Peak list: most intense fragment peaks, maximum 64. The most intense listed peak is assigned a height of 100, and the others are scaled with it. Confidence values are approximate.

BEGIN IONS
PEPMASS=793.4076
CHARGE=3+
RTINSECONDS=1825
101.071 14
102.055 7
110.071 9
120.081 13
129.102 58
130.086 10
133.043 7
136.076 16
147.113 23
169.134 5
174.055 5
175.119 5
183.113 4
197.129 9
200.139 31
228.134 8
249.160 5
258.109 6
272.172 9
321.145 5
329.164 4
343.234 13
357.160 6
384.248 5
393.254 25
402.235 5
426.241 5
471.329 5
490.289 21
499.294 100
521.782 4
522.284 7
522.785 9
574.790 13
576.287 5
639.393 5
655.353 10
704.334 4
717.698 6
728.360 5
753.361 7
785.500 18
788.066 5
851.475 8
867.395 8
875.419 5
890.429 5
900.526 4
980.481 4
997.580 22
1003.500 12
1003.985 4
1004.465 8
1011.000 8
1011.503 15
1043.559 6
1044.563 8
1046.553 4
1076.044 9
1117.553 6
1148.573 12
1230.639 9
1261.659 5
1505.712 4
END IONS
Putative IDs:
- NLKQEDFELLC[Trioxidation]PDGTRKPVK (0.90)
Elemental formula: C102H168N28O35S; Precursor mass error: +2.6 ppm; Backbone bonds with an ion: 12 of 19; Order taken from the database: N1-L2, K3-D6, G14-R16, P18-V19
Assignments:
* 147.11 = y1+
* 343.23 = y3+
* 471.33 = y4+
* 785.50 = y7+
* 393.25 = y7++
* 900.53 = y8+
* 997.58 = y9+
* 499.29 = y9++
* 1148.57 = y10+
* 574.79 = y10++
* 1261.66 = y11+
* 1076.04 = y18++
* 717.70 = y18+++
* 228.13 = b2+
* 728.36 = b6+
* 875.42 = b7+
* 1004.47 = b8+
* 1117.55 = b9+
* 1230.64 = b10+
* 129.10 = y1-H2O+
* 130.09 = y1-NH3+
* 384.25 = y7-H2O++
* 490.29 = y9-H2O++
* 867.40 = b15-H2O++
* 200.14 = a2+
* 169.13 = int(PV-CO)
* 197.13 = int(PV)
* 258.11 = int(QE)
* 655.35 = int(PDGTRK)
* 101.07 = imm. Q
* 102.06 = imm. E
* 120.08 = imm. F

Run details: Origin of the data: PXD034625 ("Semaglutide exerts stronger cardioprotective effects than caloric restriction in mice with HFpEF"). Taxonomy: Mus musculus. Sample details: material: blood plasma. Enzyme used for proteolysis: trypsin. Fragmentation was done with HCD.